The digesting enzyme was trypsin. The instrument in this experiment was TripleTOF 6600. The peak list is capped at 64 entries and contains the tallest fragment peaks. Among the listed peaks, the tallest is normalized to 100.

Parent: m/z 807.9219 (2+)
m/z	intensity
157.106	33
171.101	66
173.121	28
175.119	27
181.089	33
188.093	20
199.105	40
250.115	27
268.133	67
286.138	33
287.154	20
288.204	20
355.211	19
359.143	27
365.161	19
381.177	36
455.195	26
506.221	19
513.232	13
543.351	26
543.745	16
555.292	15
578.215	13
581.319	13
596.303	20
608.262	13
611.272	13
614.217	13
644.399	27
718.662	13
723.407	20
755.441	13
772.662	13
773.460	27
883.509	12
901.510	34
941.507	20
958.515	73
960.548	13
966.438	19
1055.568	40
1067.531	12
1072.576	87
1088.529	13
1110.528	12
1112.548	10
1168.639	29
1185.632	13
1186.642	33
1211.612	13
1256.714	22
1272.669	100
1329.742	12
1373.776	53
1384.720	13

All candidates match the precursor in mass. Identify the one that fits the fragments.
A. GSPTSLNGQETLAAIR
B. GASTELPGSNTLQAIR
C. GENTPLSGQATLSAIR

Choice A, GSPTSLNGQETLAAIR. Matched b and y ions stand at 9 for A, 2 for B and 2 for C.

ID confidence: confident
Peaks accounted for: 175.119: y1, 288.204: y2, 543.351: y5, 644.399: y6, 773.460: y7, 901.510: y8, 958.515: y9, 1072.576: y10, 1272.669: y12, 157.106: y1-H2O, 755.441: y7-H2O, 883.509: y8-H2O, 941.507: y9-NH3, 1055.568: y10-NH3, 1168.639: y11-NH3, 286.138: internal-SPT